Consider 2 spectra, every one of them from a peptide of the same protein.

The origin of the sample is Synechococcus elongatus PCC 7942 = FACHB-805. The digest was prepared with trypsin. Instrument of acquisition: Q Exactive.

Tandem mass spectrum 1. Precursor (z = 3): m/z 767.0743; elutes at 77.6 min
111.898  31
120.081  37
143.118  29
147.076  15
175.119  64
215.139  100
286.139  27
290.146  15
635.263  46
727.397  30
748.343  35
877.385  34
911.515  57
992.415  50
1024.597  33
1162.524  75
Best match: KELQDIIAILGLDELSEEDR (very high)
Peak annotations: 175.119 y1, 286.139 int. GLD, 290.146 y2, 635.263 y5, 727.397 b6, 748.343 y6, 877.385 y7, 911.515 b8, 992.415 y8, 1024.597 b9, 1162.524 y10

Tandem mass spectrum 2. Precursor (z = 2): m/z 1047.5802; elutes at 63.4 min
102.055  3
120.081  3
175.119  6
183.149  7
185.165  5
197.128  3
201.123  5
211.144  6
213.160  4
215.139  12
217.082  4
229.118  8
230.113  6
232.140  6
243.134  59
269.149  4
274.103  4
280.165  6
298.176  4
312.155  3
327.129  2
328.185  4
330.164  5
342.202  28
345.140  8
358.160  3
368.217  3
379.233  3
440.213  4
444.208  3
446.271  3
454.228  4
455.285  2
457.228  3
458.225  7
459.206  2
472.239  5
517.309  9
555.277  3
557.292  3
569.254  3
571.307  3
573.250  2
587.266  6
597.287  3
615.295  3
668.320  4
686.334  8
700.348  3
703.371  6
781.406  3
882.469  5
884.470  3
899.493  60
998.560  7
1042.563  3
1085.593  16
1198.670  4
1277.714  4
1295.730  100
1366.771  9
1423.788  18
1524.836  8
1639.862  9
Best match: LEVIDTGAPISVPVGEATLGR (very high)
Peak annotations: 102.055 Imm-E, 175.119 y1, 183.149 int. PI-CO, 185.165 int. VI-CO, 197.128 int. VP, 201.123 int. IS, 211.144 int. PI, 213.160 int. VI, 215.139 a2, 217.082 int. DT, 229.118 int. EV, 230.113 int. TGA, 232.140 y2, 243.134 b2, 274.103 int. DTG, 280.165 int. PIS-H2O, 298.176 int. PIS, 312.155 int. IDT-H2O, 328.185 int. VID, 330.164 int. IDT, 342.202 b3, 345.140 int. DTGA, 446.271 y4, 454.228 int. PVGEA, 455.285 b4, 457.228 int. EVID, 517.309 y5, 555.277 int. PVGEAT, 703.371 y7, 781.406 b8-H2O, 882.469 y9-NH3, 899.493 y9, 998.560 y10, 1085.593 y11, 1198.670 y12, 1277.714 y13-H2O, 1295.730 y13, 1366.771 y14, 1423.788 y15, 1524.836 y16, 1639.862 y17

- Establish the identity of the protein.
  ATP synthase subunit beta (atpD, Q31KS4).

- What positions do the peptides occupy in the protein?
  LEVIDTGAPISVPVGEATLGR (79-99), KELQDIIAILGLDELSEEDR (389-408).

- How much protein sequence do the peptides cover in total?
  The peptides cover 41 of the 484 residues, i.e. 8%.